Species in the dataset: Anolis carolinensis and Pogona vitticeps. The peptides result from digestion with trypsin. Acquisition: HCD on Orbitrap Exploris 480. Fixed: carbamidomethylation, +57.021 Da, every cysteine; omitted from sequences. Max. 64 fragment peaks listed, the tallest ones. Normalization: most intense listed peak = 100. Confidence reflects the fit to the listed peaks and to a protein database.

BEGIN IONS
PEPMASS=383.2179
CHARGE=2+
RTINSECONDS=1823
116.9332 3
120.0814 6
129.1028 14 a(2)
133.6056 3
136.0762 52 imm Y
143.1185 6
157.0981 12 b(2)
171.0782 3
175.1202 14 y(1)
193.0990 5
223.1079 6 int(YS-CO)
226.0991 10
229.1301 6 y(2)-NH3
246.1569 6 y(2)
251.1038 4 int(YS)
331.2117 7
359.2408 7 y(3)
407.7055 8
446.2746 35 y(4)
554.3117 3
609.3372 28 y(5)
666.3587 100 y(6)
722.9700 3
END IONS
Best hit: VGYSIAR (secure, 99%)
Chemical formula: C34H56N10O10; Calculated monoisotopic mass: 764.4181 Da; Matched intensity: 83%; Bond coverage: 6 of 6; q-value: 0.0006; Residues the ladder does not order: none